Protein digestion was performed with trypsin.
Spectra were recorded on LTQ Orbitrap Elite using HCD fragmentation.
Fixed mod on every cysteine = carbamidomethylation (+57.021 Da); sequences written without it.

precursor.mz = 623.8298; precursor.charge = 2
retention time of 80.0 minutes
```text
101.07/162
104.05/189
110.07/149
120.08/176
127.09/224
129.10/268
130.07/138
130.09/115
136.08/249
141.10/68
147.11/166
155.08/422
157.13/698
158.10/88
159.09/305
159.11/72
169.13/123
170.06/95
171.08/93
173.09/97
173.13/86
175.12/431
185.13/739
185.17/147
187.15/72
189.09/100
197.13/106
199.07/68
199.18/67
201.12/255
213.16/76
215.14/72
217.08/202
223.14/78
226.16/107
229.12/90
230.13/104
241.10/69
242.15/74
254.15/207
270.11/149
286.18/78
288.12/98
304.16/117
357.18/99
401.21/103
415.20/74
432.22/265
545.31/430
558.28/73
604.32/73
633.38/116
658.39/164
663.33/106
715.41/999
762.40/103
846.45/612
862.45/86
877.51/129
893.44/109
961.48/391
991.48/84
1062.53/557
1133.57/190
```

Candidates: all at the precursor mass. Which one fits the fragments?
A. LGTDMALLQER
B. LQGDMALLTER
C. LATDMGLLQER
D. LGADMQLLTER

C (LATDMGLLQER).

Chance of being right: 0.99
Matched peaks: Q immonium (101.07), M immonium (104.05), int. AT-H2O (155.08), a2 (157.13), y1-NH3 (158.10), int. AT (173.09), y1 (175.12), b2 (185.13), int. TD-CO (189.09), int. TD-H2O (199.07), int. TD (217.08), int. LQ (242.15), int. ATD-H2O (270.11), b3 (286.18), int. ATD (288.12), y2 (304.16), b4 (401.21), y3-NH3 (415.20), y3 (432.22), y4 (545.31), y10-H2O^2 (558.28), y5 (658.39), y6 (715.41), y7 (846.45), y8 (961.48), y9 (1062.53), y10 (1133.57)